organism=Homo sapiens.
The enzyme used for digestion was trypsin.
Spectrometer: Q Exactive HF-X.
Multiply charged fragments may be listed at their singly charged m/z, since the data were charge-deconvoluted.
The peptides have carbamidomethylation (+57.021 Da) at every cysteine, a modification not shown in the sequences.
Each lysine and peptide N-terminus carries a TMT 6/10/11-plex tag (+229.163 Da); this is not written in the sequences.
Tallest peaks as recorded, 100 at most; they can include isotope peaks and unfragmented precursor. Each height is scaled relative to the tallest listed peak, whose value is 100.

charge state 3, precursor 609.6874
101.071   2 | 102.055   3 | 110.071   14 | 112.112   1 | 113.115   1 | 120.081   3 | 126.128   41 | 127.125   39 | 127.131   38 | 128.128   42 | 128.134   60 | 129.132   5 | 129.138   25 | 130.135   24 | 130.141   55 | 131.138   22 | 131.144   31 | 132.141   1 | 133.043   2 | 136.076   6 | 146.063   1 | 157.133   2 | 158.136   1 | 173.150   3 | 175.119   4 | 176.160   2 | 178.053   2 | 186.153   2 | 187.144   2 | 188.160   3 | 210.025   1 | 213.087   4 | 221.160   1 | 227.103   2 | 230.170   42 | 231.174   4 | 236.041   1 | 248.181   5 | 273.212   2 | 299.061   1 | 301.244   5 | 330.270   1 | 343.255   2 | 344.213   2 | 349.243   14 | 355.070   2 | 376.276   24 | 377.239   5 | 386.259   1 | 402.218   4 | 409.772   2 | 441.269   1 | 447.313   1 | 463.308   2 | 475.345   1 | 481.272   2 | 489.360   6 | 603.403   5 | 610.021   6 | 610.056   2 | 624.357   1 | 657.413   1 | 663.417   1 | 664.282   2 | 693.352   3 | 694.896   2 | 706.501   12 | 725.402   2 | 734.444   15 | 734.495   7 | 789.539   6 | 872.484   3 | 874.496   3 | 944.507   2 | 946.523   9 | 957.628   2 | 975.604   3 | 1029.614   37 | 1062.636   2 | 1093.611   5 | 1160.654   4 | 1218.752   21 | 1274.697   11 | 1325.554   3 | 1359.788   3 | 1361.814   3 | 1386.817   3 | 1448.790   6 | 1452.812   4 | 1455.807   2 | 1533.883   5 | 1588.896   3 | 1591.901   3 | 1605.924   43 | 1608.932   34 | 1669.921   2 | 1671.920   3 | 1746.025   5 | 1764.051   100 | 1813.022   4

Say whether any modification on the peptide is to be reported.
Yes, modified as follows: oxidation on M3.

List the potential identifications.
FKM(+15.99)PDMNIK (prob. 0.99)

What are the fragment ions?
F immonium (120.081), reporter ion (126.128), reporter ion (127.125), reporter ion (127.131), reporter ion (128.128), reporter ion (128.134), reporter ion (129.132), reporter ion (129.138), reporter ion (130.135), reporter ion (130.141), reporter ion (131.138), reporter ion (131.144), reporter ion M+1 (132.141), tag ion (230.170), tag ion M+1 (231.174), a1 (349.243), y1 (376.276), b1 (377.239), b3^2+ (441.269), y2 (489.360), y3 (603.403), a2 (706.501), y4 (734.444), b2 (734.495), y6 (946.523), b5-64 (1029.614), b5 (1093.611), b6-64 (1160.654), b7-64 (1274.697), y8-64 (1386.817)